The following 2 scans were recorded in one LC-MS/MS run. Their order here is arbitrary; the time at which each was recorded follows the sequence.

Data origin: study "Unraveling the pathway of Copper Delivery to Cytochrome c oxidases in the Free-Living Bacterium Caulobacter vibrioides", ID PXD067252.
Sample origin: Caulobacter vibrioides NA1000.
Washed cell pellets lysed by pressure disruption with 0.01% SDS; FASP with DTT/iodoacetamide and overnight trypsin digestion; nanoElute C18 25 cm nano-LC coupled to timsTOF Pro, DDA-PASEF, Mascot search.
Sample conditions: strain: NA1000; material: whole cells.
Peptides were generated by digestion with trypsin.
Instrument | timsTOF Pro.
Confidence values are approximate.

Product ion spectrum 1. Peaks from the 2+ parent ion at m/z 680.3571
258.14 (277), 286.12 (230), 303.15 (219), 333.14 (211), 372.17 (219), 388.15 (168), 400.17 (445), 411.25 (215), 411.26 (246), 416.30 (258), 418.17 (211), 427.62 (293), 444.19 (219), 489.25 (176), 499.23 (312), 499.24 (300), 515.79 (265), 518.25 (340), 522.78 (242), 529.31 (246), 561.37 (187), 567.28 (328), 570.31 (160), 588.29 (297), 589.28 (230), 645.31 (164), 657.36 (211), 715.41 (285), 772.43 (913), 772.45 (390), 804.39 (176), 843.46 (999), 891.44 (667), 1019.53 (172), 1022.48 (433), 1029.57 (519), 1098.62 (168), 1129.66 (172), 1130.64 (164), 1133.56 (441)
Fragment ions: y3 +LRK (416.30) | y6 +PSD (715.41) | y7 +G (772.43) | y8 +A (843.46) | y10 +SV (1029.57) | b4 (418.17) | b6 +VA (588.29) | b7 +G (645.31) | b4-H2O (400.17) | b5-H2O (499.23) | a3 (303.15)
Rank 1: C[Carbamidomethyl]AVSVAGPSDLRK, firm, 99%
Retention time: 23.1 min

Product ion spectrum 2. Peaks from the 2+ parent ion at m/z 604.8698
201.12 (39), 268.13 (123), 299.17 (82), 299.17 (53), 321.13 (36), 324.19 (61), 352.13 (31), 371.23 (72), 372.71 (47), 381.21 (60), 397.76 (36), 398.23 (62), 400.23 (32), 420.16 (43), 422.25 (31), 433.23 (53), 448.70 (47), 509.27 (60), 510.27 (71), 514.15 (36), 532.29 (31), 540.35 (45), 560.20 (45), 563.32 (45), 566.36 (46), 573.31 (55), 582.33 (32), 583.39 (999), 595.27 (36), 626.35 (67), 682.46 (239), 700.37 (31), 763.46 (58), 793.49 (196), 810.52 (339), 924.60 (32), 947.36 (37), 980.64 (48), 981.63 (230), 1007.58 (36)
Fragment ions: y5 (583.39) | y6 +V (682.46) | y7 +Q (810.52) | y9 +GL (980.64) | y10^2 +V (540.35) | b6 (626.35) | y5-NH3 (566.36) | y7-NH3 (793.49) | b3-H2O (268.13) | b4-H2O (381.21) | b5-H2O (509.27) | internal GLQ (299.17)
Rank 1: EVGLQVPLVVR, firm, 99%
Retention time: 46.4 min